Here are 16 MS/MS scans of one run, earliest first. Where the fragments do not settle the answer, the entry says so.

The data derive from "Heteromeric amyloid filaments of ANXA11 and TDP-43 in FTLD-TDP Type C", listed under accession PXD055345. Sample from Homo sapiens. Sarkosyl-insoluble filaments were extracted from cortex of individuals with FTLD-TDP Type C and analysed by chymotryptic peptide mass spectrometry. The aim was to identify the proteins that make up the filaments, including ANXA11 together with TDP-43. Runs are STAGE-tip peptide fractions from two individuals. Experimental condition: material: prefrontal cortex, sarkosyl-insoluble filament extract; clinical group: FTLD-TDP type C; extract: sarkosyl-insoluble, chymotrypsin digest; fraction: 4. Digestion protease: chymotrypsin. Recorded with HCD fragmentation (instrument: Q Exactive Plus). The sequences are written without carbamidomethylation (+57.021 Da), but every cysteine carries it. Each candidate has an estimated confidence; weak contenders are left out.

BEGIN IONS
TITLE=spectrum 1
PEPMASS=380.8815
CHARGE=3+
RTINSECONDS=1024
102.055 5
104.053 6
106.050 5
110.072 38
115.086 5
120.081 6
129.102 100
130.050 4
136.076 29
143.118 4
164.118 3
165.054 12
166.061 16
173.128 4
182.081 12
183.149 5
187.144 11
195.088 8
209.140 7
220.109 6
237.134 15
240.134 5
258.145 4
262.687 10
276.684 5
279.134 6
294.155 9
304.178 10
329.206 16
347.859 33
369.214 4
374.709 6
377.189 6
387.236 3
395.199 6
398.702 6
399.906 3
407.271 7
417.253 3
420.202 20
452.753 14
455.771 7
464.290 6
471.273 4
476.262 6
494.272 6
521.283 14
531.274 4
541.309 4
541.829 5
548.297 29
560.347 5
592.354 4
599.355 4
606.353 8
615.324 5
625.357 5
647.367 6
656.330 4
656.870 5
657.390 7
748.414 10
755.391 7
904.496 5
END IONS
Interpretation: VHGVTVKNRM
Estimated probability: 99%
Calculated mass: 1139.6233 Da | Explained intensity: 37% | Bond coverage: 7 of 9 | Order not shown by the fragments: N8-M10
Assigned peaks:
y3 420.202
y4 548.297
y5 647.367
y6 748.414
y6^2 374.709
y8 904.496
y8^2 452.753
y9^2 521.283
y9^3 347.859
b2 237.134
b3 294.155
b5 494.272
y4-NH3 531.274
b5-H2O 476.262
a2 209.140
GVT-H2O internal 240.134
GVT internal 258.145
immonium M 104.053
immonium H 110.072

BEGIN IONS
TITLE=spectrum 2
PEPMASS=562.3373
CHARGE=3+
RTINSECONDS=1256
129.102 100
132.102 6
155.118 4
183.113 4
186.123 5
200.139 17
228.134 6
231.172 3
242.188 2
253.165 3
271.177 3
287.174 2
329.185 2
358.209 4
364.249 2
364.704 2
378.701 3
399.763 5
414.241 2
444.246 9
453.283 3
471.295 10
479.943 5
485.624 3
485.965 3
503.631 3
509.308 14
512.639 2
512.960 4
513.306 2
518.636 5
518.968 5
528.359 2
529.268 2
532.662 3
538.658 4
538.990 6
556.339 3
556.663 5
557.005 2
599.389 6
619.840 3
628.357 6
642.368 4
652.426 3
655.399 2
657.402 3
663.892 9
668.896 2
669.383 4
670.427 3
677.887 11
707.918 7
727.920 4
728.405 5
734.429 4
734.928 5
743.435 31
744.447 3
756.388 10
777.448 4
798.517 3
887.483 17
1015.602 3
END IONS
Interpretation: AKATGKLKPTSKDQVL
Estimated probability: 99%
Calculated mass: 1683.9883 Da | Explained intensity: 38% | Bond coverage: 8 of 15 | Order not shown by the fragments: T4-L7, P9-D13
Assigned peaks:
y1 132.102
y2 231.172
y8 887.483
y8^2 444.246
y13^2 707.918
y14^2 743.435
y15^3 538.658
b2 200.139
b3 271.177
b7 670.427
b8 798.517
b8^2 399.763
b13^2 663.892
b14^2 727.920
b15^2 777.448
y14-H2O^2 734.429
y14-NH3^2 734.928
b2-NH3 183.113
b3-H2O 253.165
precursor-H2O^3 556.339
precursor-NH3^3 556.663
TGK internal 287.174
KATG internal 358.209
y15^3 13C 538.990

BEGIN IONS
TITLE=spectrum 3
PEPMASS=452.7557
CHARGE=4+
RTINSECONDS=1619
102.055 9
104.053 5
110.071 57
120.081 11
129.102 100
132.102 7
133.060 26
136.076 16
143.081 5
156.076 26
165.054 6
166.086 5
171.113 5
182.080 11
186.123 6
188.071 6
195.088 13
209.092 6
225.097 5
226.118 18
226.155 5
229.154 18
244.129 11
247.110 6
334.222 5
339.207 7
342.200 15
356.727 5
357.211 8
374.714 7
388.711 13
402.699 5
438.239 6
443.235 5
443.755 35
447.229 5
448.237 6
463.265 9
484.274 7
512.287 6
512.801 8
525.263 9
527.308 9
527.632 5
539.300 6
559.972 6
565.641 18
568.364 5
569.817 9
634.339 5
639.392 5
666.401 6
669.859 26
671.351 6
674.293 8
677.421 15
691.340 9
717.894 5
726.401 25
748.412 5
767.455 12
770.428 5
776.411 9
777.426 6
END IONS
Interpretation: IDKIAENVEEVKRKH
Estimated probability: 99%
Calculated mass: 1806.9952 Da | Explained intensity: 33% | Bond coverage: 11 of 14 | Order not shown by the fragments: K12-K14
Assigned peaks:
y1 156.076
y4 568.364
y5^2 334.222
y7^2 463.265
y8^2 512.801
y8^3 342.200
y9^2 569.817
y10^2 634.339
y11^2 669.859
y12^2 726.401
y13^3 527.308
y14^3 565.641
b3 357.211
y12-NH3^2 717.894
b3-H2O 339.207
immonium E 102.055
immonium H 110.071

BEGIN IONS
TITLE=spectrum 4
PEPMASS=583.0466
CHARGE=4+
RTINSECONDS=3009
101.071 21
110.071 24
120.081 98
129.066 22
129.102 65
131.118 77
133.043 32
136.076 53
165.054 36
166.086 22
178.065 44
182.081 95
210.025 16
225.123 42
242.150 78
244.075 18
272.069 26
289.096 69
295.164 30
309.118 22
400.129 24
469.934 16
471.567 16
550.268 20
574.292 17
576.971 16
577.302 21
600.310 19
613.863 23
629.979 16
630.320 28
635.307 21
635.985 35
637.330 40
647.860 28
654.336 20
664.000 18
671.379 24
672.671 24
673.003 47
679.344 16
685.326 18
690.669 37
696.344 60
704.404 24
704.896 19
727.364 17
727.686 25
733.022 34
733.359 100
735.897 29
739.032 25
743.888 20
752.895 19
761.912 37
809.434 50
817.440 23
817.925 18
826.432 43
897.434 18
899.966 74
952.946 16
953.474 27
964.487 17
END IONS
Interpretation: IQCQFEDLNKRKDTKEIY with an M+1 precursor
Estimated probability: 98%
Calculated mass: 2327.1580 Da | Explained intensity: 38% | Bond coverage: 9 of 17 | Order not shown by the fragments: C3-Q4, N9-E16
Assigned peaks:
y1 182.081
y2 295.164
y10^2 647.860
y11^2 704.404
y11^3 469.934
y12^2 761.912
y13^2 826.432
y14^2 899.966
y14^3 600.310
y16^3 696.344
y17^3 739.032
b2 242.150
y13-H2O^2 817.440
y13-NH3^2 817.925
b2-NH3 225.123
immonium Q 101.071
immonium F 120.081
immonium C(cam) 133.043
immonium Y 136.076

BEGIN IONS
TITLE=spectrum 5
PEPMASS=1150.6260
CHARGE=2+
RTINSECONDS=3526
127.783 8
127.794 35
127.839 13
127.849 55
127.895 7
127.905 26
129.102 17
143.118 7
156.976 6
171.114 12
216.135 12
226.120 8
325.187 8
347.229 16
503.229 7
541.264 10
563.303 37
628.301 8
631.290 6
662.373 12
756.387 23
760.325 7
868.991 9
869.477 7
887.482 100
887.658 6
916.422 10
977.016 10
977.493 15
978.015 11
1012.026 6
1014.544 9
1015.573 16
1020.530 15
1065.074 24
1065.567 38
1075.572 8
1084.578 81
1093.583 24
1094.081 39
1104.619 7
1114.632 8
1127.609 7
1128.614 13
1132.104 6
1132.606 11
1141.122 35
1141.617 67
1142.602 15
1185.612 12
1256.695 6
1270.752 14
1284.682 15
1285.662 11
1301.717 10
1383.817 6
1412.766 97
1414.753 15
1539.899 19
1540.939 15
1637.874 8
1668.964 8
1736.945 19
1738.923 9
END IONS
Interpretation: AVTCAQEGVIRVKPQVSESKL with an M+1 precursor
Estimated probability: 99%
Calculated mass: 2298.2366 Da | Explained intensity: 65% | Bond coverage: 15 of 20 | Order not shown by the fragments: A1-V2, C4-A5, G8-V9, P14-Q15, S17-E18
Assigned peaks:
y3 347.229
y5 563.303
y6 662.373
y8 887.482
y9 1015.573
y10 1114.632
y11 1270.752
y12 1383.817
y14 1539.899
y15 1668.964
y18^2 1014.544
y19^2 1065.074
b2 171.114
b5 503.229
b6 631.290
b7 760.325
b9 916.422
b11 1185.612
b12 1284.682
b13 1412.766
b15 1637.874
b16 1736.945
b16^2 868.991
b18^2 977.016
b19^2 1020.530
b20^2 1084.578
y8-H2O 869.477
b19-NH3^2 1012.026
b20-H2O^2 1075.572
a2 143.118
precursor-H2O^2 1141.122
precursor-NH3^2 1141.617
SK internal 216.135
PQ internal 226.120
PQV internal 325.187
PQVSE internal 541.264
y19^2 13C 1065.567

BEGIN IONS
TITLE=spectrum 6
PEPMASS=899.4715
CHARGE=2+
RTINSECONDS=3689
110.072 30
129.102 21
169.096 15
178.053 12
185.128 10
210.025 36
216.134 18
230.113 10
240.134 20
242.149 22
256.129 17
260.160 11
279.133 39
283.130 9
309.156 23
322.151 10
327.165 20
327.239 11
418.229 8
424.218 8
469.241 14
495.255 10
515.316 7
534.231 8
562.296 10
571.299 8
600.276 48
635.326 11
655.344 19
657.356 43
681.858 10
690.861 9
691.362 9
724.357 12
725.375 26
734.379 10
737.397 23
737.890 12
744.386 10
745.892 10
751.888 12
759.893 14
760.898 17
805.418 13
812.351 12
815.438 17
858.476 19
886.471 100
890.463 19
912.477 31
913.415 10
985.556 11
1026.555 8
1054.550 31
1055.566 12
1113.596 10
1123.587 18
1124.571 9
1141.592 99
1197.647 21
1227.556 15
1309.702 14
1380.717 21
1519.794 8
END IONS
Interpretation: ALGISKSVQTPDPSHPY with an M+1 precursor
Estimated probability: 90%
Calculated mass: 1795.9105 Da | Explained intensity: 27% | Bond coverage: 8 of 16 | Order not shown by the fragments: A1-L2, I4-K6, S7-Q9, P11-D12, P13-S14, P16-Y17
Assigned peaks:
y2 279.133
y5 600.276
y7 812.351
y8 913.415
y11 1227.556
b2 185.128
b3 242.149
b10 985.556
b12 1197.647
b14^2 691.362
b15^2 759.893
precursor-NH3^2 890.463
QTP-H2O internal 309.156
PSH internal 322.151
QTP internal 327.165
PDPSH internal 534.231
immonium H 110.072

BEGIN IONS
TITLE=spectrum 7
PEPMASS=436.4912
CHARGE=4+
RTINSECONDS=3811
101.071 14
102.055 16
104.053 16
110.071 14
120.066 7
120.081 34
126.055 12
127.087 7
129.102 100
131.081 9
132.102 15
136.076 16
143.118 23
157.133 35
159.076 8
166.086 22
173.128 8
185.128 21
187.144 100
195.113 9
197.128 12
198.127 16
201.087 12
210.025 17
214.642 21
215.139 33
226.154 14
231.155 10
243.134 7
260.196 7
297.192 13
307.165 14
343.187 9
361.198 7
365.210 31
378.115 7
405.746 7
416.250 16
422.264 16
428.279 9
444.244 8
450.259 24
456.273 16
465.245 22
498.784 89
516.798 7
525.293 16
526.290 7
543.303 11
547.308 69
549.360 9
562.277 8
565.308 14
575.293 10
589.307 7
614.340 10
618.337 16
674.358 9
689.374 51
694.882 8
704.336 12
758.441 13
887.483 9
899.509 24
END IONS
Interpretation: RWLSAEIEDVKPAKT
Estimated probability: 99%
Calculated mass: 1741.9363 Da | Explained intensity: 12% | Bond coverage: 8 of 14 | Order not shown by the fragments: R1-W2, E6-I7, D9-K11, P12-K14
Assigned peaks:
y1 120.066
y4 416.250
y7 758.441
y8 887.483
y8^2 444.244
y10^2 565.308
b2 343.187
b3 456.273
b4 543.303
b5 614.340
y1-H2O 102.055
b4-H2O 525.293
a3 428.279

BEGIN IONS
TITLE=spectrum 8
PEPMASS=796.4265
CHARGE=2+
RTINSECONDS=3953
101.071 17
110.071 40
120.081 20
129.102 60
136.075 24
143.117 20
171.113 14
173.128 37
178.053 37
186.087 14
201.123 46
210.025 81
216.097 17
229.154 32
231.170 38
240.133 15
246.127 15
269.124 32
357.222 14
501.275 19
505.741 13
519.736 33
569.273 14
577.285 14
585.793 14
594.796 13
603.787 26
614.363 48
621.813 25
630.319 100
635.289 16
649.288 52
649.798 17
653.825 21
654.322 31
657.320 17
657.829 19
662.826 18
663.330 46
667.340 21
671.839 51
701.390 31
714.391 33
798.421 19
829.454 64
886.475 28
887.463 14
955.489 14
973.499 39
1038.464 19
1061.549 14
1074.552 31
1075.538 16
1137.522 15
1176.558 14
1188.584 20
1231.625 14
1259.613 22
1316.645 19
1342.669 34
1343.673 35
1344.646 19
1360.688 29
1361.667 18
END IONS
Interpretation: RSLGSLSQGSTNATVL with an M+1 precursor
Estimated probability: 99%
Calculated mass: 1589.8373 Da | Explained intensity: 39% | Bond coverage: 11 of 15 | Order not shown by the fragments: R1-L3, G4-S5, V15-L16
Assigned peaks:
y2 231.170
b3 357.222
b5 501.275
b6 614.363
b7 701.390
b8 829.454
b9 886.475
b10 973.499
b11 1074.552
b12 1188.584
b12^2 594.796
b13 1259.613
b13^2 630.319
b14 1360.688
b10-H2O 955.489
b12-H2O^2 585.793
b13-NH3^2 621.813
b14-H2O 1342.669
b14-NH3 1343.673
b14-H2O^2 671.839
immonium Q 101.071

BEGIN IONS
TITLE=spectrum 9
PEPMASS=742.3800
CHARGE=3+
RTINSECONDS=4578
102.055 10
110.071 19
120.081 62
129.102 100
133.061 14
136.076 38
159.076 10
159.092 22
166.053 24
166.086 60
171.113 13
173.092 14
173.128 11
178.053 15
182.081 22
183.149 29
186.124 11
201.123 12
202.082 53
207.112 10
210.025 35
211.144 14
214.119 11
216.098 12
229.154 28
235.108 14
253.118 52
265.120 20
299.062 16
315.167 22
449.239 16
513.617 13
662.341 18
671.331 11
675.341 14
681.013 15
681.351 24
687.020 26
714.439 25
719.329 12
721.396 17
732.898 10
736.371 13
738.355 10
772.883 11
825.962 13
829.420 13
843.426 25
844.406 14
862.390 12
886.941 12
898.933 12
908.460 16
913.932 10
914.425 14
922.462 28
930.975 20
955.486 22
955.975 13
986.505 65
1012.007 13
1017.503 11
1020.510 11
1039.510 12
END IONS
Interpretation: SNLISLGTDRRLDEDSAKSF with an M+1 precursor
Estimated probability: 99%
Calculated mass: 2223.1131 Da | Explained intensity: 37% | Bond coverage: 10 of 19 | Order not shown by the fragments: S1-N2, S5-D9, R10-D13, E14-D15
Assigned peaks:
y1 166.086
y2 253.118
y11^2 662.341
y16^2 898.933
y17^2 955.486
b2 202.082
b3 315.167
b13^2 721.396
b15^2 843.426
b16^2 886.941
b17^2 922.462
b18^2 986.505
y2-H2O 235.108
b17-NH3^2 913.932
precursor-NH3^3 736.371
immonium E 102.055
immonium F 120.081

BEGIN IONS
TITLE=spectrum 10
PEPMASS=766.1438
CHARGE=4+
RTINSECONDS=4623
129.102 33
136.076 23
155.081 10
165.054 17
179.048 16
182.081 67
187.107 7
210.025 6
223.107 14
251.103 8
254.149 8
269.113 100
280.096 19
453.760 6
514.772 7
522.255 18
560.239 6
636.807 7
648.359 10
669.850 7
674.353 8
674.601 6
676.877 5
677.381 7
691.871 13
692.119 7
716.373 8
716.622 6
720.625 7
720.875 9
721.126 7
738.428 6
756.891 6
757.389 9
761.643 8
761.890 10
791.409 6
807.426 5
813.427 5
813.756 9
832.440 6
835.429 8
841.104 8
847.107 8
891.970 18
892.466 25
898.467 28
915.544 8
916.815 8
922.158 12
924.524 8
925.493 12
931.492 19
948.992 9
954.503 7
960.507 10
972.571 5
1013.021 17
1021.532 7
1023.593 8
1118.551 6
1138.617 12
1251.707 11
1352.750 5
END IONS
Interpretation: KVQQKDVSDEDVARAINQKLGDTPGVSY with an M+1 precursor
Estimated probability: 90%
Calculated mass: 3059.5524 Da | Explained intensity: 53% | Bond coverage: 11 of 27 | Order not shown by the fragments: K1-D9, E10-D11, V12-A15, K19-D22, P24-G25
Assigned peaks:
y1 182.081
y2 269.113
y5 522.255
b9^2 514.772
b11^2 636.807
b15^2 835.429
b16^2 891.970
b17^2 948.992
b18^2 1013.021
b22^3 813.427
b23^3 847.107
b25^3 898.467
b26^3 931.492
b27^3 960.507
y2-H2O 251.103
precursor-NH3^4 761.643
PG internal 155.081
VS internal 187.107
PGV internal 254.149
immonium Y 136.076
precursor-NH3^4 13C 761.890
b22^3 13C 813.756
b16^2 13C 892.466

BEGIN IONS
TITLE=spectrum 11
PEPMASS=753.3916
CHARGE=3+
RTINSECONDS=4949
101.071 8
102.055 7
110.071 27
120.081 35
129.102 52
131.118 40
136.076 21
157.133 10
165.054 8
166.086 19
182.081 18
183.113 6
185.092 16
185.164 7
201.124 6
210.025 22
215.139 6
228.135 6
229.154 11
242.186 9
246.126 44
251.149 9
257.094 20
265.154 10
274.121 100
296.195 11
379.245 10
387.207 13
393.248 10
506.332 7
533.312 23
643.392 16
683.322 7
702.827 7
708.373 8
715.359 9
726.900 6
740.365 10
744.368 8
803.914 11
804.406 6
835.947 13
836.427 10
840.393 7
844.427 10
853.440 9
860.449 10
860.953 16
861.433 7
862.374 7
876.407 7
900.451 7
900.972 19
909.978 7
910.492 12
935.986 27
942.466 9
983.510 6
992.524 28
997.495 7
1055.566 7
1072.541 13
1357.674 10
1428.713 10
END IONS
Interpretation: ICIAENKAGEQDATIHLKVF with an M+1 precursor
Estimated probability: 99%
Calculated mass: 2256.1573 Da | Explained intensity: 46% | Bond coverage: 10 of 19 | Order not shown by the fragments: A4-E5, N6-A8, G9-I15
Assigned peaks:
y1 166.086
y2 265.154
y3 393.248
y4 506.332
y5 643.392
y15^2 835.947
y17^2 935.986
y18^2 992.524
y19^2 1072.541
y19^3 715.359
b2 274.121
b3 387.207
b8 900.451
b6-H2O 683.322
a2 246.126
TI internal 215.139
LK internal 242.186
IH internal 251.149
HLK internal 379.245
immonium Q 101.071
immonium E 102.055
immonium H 110.071
immonium F 120.081

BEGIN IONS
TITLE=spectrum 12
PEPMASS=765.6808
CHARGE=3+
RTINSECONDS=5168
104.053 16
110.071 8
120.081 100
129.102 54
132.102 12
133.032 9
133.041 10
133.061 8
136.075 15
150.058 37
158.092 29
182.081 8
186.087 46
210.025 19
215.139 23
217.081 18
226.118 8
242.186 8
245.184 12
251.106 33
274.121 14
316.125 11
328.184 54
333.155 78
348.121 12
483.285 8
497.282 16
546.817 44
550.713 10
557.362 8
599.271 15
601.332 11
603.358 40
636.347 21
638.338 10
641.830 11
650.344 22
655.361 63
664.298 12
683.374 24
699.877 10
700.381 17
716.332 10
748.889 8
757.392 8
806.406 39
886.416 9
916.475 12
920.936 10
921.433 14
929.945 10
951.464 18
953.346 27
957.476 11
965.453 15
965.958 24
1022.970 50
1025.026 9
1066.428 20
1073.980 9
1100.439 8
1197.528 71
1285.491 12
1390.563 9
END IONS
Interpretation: GRRIGDPQLVICMDCSADTM
Estimated probability: 99%
Calculated mass: 2294.0276 Da | Explained intensity: 39% | Bond coverage: 12 of 19 | Order not shown by the fragments: G1-D6, P7-L9
Assigned peaks:
y1 150.058
y2 251.106
b6 655.361
b6^2 328.184
b9^2 497.282
b10^2 546.817
b11^2 603.358
b12^2 683.374
b13^2 748.889
b14^2 806.406
b15^2 886.416
b16^2 929.945
b17^2 965.453
b18^2 1022.970
y3-H2O 348.121
b6-NH3 638.338
b16-H2O^2 920.936
b16-NH3^2 921.433
immonium M 104.053
immonium C(cam) 133.041
b17^2 13C 965.958

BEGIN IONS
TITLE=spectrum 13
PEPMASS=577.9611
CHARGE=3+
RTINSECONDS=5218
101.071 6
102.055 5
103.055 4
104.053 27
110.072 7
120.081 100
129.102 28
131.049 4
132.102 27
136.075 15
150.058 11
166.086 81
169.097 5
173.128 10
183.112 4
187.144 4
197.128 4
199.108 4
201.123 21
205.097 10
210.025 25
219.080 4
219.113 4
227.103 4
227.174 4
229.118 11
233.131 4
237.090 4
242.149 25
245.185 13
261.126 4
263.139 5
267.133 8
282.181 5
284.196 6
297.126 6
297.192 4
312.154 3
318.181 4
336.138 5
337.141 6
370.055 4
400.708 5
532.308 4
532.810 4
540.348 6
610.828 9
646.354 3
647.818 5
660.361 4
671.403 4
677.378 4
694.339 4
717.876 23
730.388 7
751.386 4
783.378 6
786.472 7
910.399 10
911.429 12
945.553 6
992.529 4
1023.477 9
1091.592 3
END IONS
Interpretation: LSDKKVGTYVEVDMF with an M+1 precursor
Estimated probability: 99%
Calculated mass: 1729.8597 Da | Explained intensity: 48% | Bond coverage: 6 of 14 | Order not shown by the fragments: L1-S2, D3-V6, G7-E11
Assigned peaks:
y1 166.086
y2 297.126
b2 201.123
b6 671.403
b11^2 610.828
b12^2 660.361
b13^2 717.876
b2-H2O 183.112
a2 173.128
VE internal 229.118
YV internal 263.139
immonium E 102.055
immonium M 104.053
immonium F 120.081
immonium Y 136.075

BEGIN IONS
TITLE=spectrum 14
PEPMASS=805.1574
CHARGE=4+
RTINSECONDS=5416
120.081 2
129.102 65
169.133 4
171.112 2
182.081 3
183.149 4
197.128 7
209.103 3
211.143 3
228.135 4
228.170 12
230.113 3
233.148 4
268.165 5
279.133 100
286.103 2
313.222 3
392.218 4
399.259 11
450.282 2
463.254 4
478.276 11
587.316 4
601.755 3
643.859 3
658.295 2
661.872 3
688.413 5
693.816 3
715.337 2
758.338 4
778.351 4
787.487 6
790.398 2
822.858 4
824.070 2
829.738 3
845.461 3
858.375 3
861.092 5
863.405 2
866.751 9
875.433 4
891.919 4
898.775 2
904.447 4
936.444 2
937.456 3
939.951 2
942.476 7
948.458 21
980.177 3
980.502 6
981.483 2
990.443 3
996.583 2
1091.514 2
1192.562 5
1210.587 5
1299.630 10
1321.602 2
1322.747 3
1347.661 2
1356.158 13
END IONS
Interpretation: VKPGAENSRDYPDLAEEAGKKALADAQIPY with an M+1 precursor
Estimated probability: 45%
Other contenders: VKPGAENSRDYPDLAEEAGKKALADAQ[+0.9840]IPY (prob. 10%)
A deamidated peptide is hard to tell from a heavier isotope of the unmodified one.
Assigned peaks under the best match:
y1 182.081
y2 279.133
y3 392.218
b2 228.170
b13^2 715.337
b17^2 936.444
b27^3 942.476
b28^3 980.177
b2-NH3 211.143
b16-NH3^2 863.405
KAL internal 313.222

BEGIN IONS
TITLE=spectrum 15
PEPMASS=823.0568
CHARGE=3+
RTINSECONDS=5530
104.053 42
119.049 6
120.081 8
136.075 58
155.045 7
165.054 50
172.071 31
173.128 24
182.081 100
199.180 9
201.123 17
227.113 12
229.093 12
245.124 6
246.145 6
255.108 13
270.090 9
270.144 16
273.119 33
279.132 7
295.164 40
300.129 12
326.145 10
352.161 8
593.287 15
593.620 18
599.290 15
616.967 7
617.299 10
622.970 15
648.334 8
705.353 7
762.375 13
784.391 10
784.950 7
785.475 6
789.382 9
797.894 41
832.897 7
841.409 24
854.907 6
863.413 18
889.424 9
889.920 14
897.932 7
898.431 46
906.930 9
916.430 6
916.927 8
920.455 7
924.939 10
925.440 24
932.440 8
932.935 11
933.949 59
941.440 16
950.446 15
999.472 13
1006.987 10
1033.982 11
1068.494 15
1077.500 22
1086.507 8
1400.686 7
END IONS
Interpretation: GNTPPPQKKEDDFLNNAMSSLY with an M+1 precursor
Estimated probability: 90%
Calculated mass: 2465.1533 Da | Explained intensity: 60% | Bond coverage: 9 of 21 | Order not shown by the fragments: G1-N2, P4-L14
Assigned peaks:
y1 182.081
y2 295.164
b2 172.071
b3 273.119
b14^2 784.391
b15^2 841.409
b16^2 898.431
b17^2 933.949
b18^2 999.472
b20^2 1086.507
b2-NH3 155.045
b3-H2O 255.108
b4-H2O 352.161
b15-NH3^2 832.897
b16-H2O^2 889.424
b16-NH3^2 889.920
b17-H2O^2 924.939
b17-NH3^2 925.440
b19-H2O^2 1033.982
b20-H2O^2 1077.500
a3 245.124
SL-CO internal 173.128
SL internal 201.123
NN internal 229.093
NNA internal 300.129
immonium M 104.053
immonium F 120.081
immonium Y 136.075

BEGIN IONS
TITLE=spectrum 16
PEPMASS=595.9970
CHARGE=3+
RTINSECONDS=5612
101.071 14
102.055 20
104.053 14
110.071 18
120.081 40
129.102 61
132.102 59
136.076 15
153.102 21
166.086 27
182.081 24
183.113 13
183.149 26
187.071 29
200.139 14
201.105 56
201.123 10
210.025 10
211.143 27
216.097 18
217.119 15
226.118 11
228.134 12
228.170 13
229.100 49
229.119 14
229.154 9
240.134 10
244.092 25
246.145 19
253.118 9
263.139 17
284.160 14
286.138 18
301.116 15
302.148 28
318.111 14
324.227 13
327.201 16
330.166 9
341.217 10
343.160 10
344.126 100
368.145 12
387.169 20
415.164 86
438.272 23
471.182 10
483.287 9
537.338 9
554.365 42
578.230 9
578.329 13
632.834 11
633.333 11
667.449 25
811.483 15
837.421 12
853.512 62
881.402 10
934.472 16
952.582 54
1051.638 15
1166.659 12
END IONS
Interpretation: VKVNIIGEVVDQGSTNL with an M+1 precursor
Estimated probability: 99%
Calculated mass: 1783.9680 Da | Explained intensity: 31% | Bond coverage: 7 of 16 | Order not shown by the fragments: V1-K2, V3-I5, G7-E8, V10-T15
Assigned peaks:
y1 132.102
y2 246.145
b2 228.170
b5 554.365
b6 667.449
b8 853.512
b9 952.582
y2-H2O 228.134
y2-NH3 229.119
y3-NH3 330.166
b2-NH3 211.143
b5-NH3 537.338
GEV internal 286.138
DQG internal 301.116
VNI internal 327.201
NII internal 341.217
VDQ internal 343.160
immonium Q 101.071
immonium E 102.055